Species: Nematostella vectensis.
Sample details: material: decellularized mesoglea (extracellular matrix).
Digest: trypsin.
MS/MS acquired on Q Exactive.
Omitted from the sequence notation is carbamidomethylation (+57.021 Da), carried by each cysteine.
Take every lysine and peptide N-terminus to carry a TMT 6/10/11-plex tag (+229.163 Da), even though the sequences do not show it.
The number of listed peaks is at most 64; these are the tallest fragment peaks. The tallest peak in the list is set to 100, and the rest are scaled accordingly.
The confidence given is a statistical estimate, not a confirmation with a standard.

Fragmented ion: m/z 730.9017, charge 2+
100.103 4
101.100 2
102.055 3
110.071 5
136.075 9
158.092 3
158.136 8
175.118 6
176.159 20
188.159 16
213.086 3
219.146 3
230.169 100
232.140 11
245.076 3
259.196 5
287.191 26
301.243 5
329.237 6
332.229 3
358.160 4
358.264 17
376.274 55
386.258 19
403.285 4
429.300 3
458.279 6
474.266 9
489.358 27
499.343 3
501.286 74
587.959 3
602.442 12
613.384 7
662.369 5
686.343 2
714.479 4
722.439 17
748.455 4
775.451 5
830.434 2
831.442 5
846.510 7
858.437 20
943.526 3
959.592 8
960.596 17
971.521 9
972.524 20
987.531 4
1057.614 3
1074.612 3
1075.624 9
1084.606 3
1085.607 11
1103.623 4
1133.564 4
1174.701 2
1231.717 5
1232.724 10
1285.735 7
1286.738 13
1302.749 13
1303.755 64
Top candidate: VEFGLPDLEGR
ID confidence: 0.90
Lower-ranked matches: n/a
Calculated monoisotopic mass: 1459.7874 Da; Cleavages seen: 7 of 10; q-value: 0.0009; Protein: 26S proteasome regulatory subunit 7 (NEMVEDRAFT_v1g189255, A7SFJ3); Position in protein: 342-352; Measured neutral mass: 1459.789 Da; Residues the ladder does not order: F3-G4, P6-D7, L8-E9
Fragment assignments: imm. E at 102.06, y1-NH3 at 158.09, y1 at 175.12, tag ion at 230.17, y2 at 232.14, a1 at 301.24, b1 at 329.24, b2 at 458.28, y4 at 474.27, b4 at 662.37, y6 at 686.34, b5 at 775.45, b7 at 987.53